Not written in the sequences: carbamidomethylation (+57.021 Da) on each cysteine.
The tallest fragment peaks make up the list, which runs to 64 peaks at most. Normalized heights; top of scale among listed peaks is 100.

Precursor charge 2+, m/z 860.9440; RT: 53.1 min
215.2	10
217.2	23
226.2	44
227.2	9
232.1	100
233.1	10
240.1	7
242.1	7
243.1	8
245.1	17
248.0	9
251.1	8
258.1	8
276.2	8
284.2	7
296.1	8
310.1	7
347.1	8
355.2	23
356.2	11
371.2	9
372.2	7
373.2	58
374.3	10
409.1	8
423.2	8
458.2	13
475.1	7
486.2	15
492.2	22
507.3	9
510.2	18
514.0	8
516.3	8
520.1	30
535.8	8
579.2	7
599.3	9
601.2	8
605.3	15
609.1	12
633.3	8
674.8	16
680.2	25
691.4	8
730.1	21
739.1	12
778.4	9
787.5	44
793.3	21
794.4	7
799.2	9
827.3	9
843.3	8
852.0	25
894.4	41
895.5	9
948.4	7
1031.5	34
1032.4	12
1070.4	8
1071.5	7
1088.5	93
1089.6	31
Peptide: FPQFIGHTIAVYDGR
Estimated probability: 0.99
Modifications: none
Calculated mass: 1719.8733 Da
Precursor mass error: +0.1 ppm
Bond coverage: 13 of 14
Source protein: Small ribosomal subunit protein uS19 (rpsS, P21476)
Location: 41-55
Protein's organism: Bacillus subtilis
Peptide ends: one end was not made by the enzyme
Order not fixed by the main ion series: G14-R15
Annotated peaks: 232.1 y2, 347.1 y3, 510.2 y4, 609.1 y5, 680.2 y6, 793.3 y7, 894.4 y8, 1031.5 y9, 516.3 y9^2, 1088.5 y10, 601.2 y11^2, 674.8 y12^2, 739.1 y13^2, 787.5 y14^2, 245.1 b2, 373.2 b3, 520.1 b4, 633.3 b5, 827.3 b7, 1070.4 y10-H2O, 355.2 b3-H2O, 217.2 a2, 492.2 a4, 605.3 a5, 852.0 precursor-H2O^2, 374.3 b3 M+1, 794.4 y7 M+1, 895.5 y8 M+1, 1032.4 y9 M+1, 1089.6 y10 M+1

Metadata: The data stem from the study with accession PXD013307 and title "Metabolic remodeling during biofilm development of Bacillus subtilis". The origin of the sample is Bacillus subtilis subsp. subtilis NCIB 3610 = ATCC 6051 = DSM 10. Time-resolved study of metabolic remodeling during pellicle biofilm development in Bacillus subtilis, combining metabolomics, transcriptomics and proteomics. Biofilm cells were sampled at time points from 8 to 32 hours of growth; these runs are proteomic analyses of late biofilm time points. Sample details: strain: NCIB 3610; material: pellicle biofilm cells; time: 28 h. Enzyme used for proteolysis: trypsin. The peptide ions were fragmented by HCD. Fragment m/z values are accurate only to about 0.5.